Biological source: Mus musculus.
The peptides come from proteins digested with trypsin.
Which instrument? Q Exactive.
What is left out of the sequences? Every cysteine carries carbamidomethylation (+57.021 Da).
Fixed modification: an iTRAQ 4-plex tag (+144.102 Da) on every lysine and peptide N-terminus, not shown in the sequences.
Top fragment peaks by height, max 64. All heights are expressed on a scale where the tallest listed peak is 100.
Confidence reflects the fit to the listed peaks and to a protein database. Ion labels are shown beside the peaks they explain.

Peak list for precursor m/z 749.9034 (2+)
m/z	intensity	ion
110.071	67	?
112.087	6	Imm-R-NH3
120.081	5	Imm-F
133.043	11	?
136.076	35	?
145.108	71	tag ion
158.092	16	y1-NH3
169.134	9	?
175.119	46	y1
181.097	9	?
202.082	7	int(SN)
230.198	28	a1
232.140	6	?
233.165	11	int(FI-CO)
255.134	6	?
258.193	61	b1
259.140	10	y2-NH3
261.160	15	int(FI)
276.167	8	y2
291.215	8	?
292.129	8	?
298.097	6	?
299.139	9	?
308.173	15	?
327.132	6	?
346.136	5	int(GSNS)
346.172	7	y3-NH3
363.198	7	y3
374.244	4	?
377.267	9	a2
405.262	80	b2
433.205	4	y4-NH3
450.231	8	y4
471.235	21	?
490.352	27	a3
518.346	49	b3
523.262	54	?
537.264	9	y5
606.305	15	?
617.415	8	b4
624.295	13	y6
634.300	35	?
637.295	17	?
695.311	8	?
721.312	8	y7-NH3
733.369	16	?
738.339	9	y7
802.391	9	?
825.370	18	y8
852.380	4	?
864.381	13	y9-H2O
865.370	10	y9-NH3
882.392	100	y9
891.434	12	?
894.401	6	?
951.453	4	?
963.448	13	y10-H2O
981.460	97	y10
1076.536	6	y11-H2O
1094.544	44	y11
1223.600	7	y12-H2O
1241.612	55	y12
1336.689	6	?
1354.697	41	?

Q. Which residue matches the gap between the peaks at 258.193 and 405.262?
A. The match is phenylalanine (F): gap 147.069, residue mass 147.068.

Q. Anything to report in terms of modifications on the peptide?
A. No reportable modification.

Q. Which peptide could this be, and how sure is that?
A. LFIVGSNSSSSTR
Est. probability: 99%

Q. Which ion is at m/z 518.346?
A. The peak at m/z 518.346 belongs to b3, i.e. the first 3 residues (LFI), charge 1+.